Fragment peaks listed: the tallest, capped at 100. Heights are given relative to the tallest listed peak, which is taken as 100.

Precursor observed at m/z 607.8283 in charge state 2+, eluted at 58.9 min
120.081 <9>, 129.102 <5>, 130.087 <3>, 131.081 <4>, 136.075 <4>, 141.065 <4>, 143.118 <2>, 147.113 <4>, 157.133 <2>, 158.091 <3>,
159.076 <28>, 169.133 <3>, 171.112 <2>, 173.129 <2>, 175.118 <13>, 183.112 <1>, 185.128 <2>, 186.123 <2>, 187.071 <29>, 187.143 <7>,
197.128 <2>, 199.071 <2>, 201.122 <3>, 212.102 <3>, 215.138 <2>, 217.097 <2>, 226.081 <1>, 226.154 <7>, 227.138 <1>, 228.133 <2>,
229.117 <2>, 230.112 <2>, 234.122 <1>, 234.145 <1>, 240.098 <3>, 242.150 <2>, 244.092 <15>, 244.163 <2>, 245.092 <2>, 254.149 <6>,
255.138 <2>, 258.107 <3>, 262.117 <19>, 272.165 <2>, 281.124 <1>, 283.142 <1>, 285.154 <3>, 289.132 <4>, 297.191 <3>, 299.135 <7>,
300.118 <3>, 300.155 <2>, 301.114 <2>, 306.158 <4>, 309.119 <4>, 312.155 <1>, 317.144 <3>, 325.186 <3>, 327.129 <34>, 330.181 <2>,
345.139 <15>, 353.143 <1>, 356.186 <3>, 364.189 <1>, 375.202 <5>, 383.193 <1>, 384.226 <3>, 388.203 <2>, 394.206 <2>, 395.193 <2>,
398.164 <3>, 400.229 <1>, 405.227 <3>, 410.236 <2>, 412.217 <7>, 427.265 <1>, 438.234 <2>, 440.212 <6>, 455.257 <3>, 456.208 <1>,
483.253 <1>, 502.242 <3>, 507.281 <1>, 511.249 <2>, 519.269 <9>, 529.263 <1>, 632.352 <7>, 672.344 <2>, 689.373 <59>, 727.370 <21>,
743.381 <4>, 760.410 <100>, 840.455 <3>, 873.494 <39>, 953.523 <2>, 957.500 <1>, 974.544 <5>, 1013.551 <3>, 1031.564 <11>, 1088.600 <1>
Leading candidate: FNLLPTEQPR [0.90]
Modifications: none
Elemental formula: C55H87N15O16
Calculated mass: 1213.6455 Da
Intensity explained: 14%
Taxon: Mus musculus
Observed mass: 1213.642 Da
Residues the ladder does not order: F1-N2, P5-E7, Q8-P9
Peak labels: [(120.081, "imm(F)"), (158.091, "y1-NH3"), (175.118, "y1"), (234.122, "a2"), (245.092, "b2-NH3"), (262.117, "b2"), (364.189, "y6++"), (375.202, "b3"), (400.229, "y3"), (412.217, "y7-NH3++"), (727.370, "y6"), (840.455, "y7")]

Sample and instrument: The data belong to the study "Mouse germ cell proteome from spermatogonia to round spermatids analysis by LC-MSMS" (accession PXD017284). Derived from Mus musculus. Recorded for this sample: material: male germ cells; fraction: fraction 3. Digested with trypsin. Acquired on Q Exactive HF with HCD.